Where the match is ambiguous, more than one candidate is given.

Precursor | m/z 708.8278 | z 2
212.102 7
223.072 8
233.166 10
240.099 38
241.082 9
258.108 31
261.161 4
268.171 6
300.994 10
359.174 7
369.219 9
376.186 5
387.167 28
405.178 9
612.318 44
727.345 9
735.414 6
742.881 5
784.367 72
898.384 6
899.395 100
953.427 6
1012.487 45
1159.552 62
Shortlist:
1) EQFLDGDGWTSR[Label:13C(6)]: 99%
Chemical formula: C55[13C]6H87N17O22; Calculated monoisotopic mass: 1415.6413 Da; Residues whose order the peaks leave open: E1-Q2, G8-W9, S11-R12
Explained peaks: 233.166 int FL-CO; 240.099 b2-H2O; 241.082 b2-NH3; 258.108 b2; 261.161 int FL; 268.171 y2; 369.219 y3; 376.186 int FLD; 387.167 b3-H2O; 405.178 b3; 612.318 y5; 727.345 y6; 784.367 y7; 899.395 y8; 1012.487 y9; 1159.552 y10

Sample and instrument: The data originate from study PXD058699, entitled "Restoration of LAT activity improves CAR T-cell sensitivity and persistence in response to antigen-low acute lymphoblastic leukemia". Organism(s): Homo sapiens. The digesting enzyme was trypsin. Instrument = Q Exactive HF-X. Multiply charged fragments may be listed at their singly charged m/z, since the data were charge-deconvoluted.